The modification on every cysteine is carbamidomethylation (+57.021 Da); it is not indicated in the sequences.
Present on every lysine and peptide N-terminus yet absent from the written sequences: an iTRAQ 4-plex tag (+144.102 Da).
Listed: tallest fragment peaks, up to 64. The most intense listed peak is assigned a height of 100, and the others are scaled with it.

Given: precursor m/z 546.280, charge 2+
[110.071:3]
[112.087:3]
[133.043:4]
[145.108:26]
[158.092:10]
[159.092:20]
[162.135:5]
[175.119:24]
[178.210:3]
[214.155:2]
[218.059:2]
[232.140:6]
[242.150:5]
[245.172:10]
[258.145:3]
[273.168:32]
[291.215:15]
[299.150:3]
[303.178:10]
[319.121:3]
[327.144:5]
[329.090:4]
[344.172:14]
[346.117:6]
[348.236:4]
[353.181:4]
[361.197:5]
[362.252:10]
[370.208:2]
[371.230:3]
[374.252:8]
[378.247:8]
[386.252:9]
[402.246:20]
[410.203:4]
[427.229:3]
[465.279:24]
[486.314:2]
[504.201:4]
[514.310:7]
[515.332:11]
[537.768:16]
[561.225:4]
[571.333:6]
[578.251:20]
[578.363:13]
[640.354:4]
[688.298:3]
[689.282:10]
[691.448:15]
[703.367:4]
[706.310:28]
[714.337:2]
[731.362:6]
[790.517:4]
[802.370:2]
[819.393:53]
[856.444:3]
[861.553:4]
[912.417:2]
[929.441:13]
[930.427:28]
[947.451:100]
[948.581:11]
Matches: {"QIQGCWR": "very high"}
Chemical formula: C44[13C]3H74N15[15N]O12S | Theoretical neutral mass: 1090.5464 Da | Bonds covered: 6 of 6 | Measured neutral mass: 1090.545 Da | Order not fixed by the main ion series: none
Annotated peaks:
imm. R-NH3	112.087
imm. C(cam)	133.043
tag ion	145.108
y1-NH3	158.092
imm. W	159.092
y1	175.119
int. IQ-CO	214.155
int. GC	218.059
int. IQ	242.150
a1	245.172
b1	273.168
y2-NH3	344.172
int. QGC	346.117
y2	361.197
b2	386.252
y6²⁺	410.203
a3	486.314
y3-NH3	504.201
b3	514.310
parent-NH3²⁺	537.768
y4-NH3	561.225
b4	571.333
y4	578.251
y5-NH3	689.282
a5	703.367
y5	706.310
b5-NH3	714.337
b5	731.362
y6-NH3	802.370
y6	819.393

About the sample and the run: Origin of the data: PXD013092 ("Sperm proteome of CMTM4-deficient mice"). Sample: Mus musculus. Proteolytic enzyme: trypsin. MS used: Q Exactive.